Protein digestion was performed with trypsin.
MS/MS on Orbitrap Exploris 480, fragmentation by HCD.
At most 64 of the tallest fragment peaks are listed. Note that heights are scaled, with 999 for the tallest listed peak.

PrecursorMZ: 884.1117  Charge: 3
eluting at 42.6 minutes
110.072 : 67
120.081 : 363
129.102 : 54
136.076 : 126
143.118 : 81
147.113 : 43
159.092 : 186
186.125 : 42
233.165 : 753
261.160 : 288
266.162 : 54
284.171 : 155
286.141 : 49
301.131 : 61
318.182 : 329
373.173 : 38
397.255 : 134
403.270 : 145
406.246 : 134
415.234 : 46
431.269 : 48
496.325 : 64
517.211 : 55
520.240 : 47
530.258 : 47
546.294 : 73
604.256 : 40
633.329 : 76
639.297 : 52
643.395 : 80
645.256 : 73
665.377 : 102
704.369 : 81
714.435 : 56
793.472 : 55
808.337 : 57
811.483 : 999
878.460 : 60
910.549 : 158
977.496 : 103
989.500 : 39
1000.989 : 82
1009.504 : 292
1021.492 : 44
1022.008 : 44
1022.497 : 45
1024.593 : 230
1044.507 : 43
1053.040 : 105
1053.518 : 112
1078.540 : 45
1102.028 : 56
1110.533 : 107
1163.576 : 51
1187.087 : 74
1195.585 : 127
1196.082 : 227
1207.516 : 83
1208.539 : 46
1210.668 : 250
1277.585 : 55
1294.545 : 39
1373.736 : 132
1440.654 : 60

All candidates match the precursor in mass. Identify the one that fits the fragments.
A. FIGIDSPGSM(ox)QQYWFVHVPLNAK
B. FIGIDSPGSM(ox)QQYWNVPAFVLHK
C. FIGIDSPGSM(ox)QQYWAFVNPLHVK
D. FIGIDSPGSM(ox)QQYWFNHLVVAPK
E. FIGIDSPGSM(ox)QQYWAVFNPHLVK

(B)
The b and y ions that match come to 14 for A, 22 for B, 15 for C, 14 for D and 15 for E.

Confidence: 0.98
What each peak is:
mz,ion
811.483,y7
233.165,a2
120.081,imm F
318.182,b3
1009.504,y17++
261.160,b2
1210.668,y10
1024.593,y9
1196.082,y21++ isotope
159.092,imm W
910.549,y8
284.171,y2
403.270,a4
397.255,y3
406.246,y7++
1373.736,y11
1195.585,y21++
136.076,imm Y
1110.533,y19++
665.377,int. PAFVLH
1000.989,y17-NH3++
643.395,y5
633.329,b6
1187.087,y21-NH3++
546.294,b5
110.072,imm H
496.325,y4
301.131,int. WN
1440.654,b13
714.435,y6
1102.028,y19-NH3++
1277.585,b12
517.211,int. PGSM(ox)Q
129.102,y1-H2O
266.162,y2-H2O
286.141,int. GID
431.269,b4
415.234,int. VPAF
1078.540,y19-CH4SO++
147.113,y1
1044.507,y18-NH3++
373.173,int. GIDS